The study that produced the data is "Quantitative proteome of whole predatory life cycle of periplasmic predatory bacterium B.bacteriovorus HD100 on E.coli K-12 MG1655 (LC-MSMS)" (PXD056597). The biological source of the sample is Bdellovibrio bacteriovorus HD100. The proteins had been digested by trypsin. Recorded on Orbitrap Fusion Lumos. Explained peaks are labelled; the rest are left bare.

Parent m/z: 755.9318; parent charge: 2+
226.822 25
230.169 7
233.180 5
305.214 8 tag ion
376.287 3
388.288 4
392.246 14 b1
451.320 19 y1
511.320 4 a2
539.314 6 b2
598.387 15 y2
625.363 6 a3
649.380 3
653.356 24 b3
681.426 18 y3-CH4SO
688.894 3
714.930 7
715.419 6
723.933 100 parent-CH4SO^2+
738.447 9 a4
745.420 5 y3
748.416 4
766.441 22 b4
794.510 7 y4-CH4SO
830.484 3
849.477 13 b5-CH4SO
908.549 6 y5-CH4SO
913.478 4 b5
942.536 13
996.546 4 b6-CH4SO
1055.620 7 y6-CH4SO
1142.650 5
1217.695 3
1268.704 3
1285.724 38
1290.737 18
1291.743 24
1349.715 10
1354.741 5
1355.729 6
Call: (tmtpro)-SFNLM(ox)FK(tmtpro)
Assignment confidence: 99%
Not ruled out: n/a
Mods: a TMTpro tag on the N-terminus, oxidation on M5 and a TMTpro tag on K7 | Chemical formula: C58[13C]14H113N11[15N]4O17S | Theoretical neutral mass: 1509.8511 Da | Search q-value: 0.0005 | Source protein: Glycine--tRNA ligase (glyQS, Q6MNT9) | Residues: 127-133 | Protein's organism: Bdellovibrio bacteriovorus | Observed mass: 1509.849 Da